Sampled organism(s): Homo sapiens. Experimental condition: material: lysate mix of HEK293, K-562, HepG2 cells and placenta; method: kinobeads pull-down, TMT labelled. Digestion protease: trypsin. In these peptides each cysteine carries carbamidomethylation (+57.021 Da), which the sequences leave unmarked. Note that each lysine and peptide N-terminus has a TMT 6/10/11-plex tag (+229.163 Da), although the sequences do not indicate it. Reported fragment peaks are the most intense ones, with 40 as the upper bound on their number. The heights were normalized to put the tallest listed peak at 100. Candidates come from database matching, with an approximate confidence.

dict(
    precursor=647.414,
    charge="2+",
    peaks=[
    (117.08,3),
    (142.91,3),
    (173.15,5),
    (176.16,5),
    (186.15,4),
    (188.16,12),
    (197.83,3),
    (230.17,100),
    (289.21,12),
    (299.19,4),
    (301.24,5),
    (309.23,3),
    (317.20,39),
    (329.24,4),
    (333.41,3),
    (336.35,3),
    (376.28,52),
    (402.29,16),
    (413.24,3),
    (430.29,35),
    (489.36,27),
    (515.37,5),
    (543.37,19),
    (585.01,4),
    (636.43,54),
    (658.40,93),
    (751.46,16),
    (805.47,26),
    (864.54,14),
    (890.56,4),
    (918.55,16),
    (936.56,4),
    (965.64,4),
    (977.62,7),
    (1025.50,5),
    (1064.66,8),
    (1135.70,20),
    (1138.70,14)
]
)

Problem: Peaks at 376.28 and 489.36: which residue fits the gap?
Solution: For a gap of 113.08, the match is leucine or isoleucine (L/I), with residue mass 113.08.

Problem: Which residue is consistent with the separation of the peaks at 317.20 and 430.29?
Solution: Observed 113.09, residue mass 113.08, matched to leucine or isoleucine (L/I).

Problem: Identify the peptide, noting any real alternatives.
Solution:
1) SLLDFLK (99%)

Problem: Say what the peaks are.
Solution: 230.17 (tag ion) | 289.21 (a1) | 317.20 (b1) | 376.28 (y1) | 402.29 (a2) | 430.29 (b2) | 489.36 (y2) | 515.37 (a3) | 543.37 (b3) | 636.43 (y3) | 658.40 (b4) | 751.46 (y4) | 805.47 (b5) | 864.54 (y5) | 890.56 (a6) | 918.55 (b6) | 977.62 (y6)

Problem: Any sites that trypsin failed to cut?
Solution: No, none.